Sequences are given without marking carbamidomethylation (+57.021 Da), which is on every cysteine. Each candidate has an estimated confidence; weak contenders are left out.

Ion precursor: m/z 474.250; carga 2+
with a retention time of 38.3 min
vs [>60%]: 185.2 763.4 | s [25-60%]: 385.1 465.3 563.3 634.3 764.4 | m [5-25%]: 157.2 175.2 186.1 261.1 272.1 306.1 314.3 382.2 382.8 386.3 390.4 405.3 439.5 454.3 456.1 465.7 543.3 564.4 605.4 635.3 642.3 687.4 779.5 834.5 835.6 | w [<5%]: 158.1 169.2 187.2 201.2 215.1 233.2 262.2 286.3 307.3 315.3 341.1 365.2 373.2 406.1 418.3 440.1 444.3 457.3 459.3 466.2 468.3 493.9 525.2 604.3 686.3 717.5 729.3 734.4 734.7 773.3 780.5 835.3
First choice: IAEASAVMR
Reliability: 99%
PTMs: none
Theoretical neutral mass: 946.4906 Da
Share of listed intensity explained: 74%
Bond coverage: 7 of 8
From protein: cGMP-dependent protein kinase (AB1Y20_012674, A0AB34ILH4)
Residues: 227-235
Organism: Prymnesium parvum
Fragment assignments:
- a2+ or y1-H2O+, 157.2
- y1+, 175.2
- b2+, 185.2
- a3+, 286.3
- y2+, 306.1
- b3+, 314.3
- y7++, 382.2
- b4+, 385.1
- b4+ isotope, 386.3
- y3+, 405.3
- y3+ isotope, 406.1
- b5-H2O+, 454.3
- y4-NH3+, 459.3
- parent-H2O++, 465.3
- b6+, 543.3
- y5+, 563.3
- y5+ isotope, 564.4
- y6+, 634.3
- y6+ isotope, 635.3
- b7+, 642.3
- y7+, 763.4
- y7+ isotope, 764.4
- b8+, 773.3
- y8+, 834.5

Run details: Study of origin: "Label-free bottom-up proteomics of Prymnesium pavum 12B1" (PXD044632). Sample species: Prymnesium parvum. Sample conditions: strain: 12B1; material: lyophilized cell pellet; extract: tryptic peptides (urea/SDS lysate). Peptides were produced with trypsin as the protease. The instrument in this experiment was Orbitrap Fusion; ions were fragmented by CID. Fragment masses are of low resolution, good to about 0.5 m/z.